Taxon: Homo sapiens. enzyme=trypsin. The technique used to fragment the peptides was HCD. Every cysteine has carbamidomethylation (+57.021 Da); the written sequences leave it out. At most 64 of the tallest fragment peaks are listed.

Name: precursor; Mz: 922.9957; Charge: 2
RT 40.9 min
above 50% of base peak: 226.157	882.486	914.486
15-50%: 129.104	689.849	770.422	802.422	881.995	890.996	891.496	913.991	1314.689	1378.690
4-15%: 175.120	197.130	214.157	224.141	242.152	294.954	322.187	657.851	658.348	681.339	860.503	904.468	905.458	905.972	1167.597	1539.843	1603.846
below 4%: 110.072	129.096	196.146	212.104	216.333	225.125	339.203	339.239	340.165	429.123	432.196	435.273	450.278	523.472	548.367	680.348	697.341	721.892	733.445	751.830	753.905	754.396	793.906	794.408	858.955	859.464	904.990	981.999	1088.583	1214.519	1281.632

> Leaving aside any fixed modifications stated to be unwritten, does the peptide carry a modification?
Yes. Reportable: oxidation on M10.

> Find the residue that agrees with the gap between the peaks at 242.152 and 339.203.
It works out to 97.051, which fits proline (P) (residue mass 97.053).

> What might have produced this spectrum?
- QLPKPNQDTM[Oxidation]QILFR | firm, 99%

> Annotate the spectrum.
175.120: y_1; 322.187: y_2; 435.273: y_3; 548.367: y_4; 1167.597: y_9; 1281.632: y_10; 1378.690: y_11; 689.849: y_11++; 753.905: y_12++; 1603.846: y_13; 802.422: y_13++; 858.955: y_14++; 242.152: b_2; 339.203: b_3; 860.503: y_7-CH4SO; 1314.689: y_11-CH4SO; 657.851: y_11-CH4SO++; 681.339: y_11-NH3++; 721.892: y_12-CH4SO++; 1539.843: y_13-CH4SO; 770.422: y_13-CH4SO++; 793.906: y_13-NH3++; 224.141: b_2-H2O; 225.125: b_2-NH3; 450.278: b_4-NH3; 904.468: b_8-NH3; 697.341: b_12-NH3++; 214.157: a_2; 890.996: p-CH4SO++; 913.991: p-H2O++; 914.486: p-NH3++; 212.104: int. PN; 226.157: int. PK; 339.239: int. LPK; 340.165: int. PNQ; 658.348: y_11-CH4SO++ isotope; 794.408: y_13-NH3++ isotope; 859.464: y_14++ isotope; 891.496: p-CH4SO++ isotope

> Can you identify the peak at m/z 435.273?
The ion y_3 accounts for m/z 435.273: the last 3 residues (LFR), charge 1+.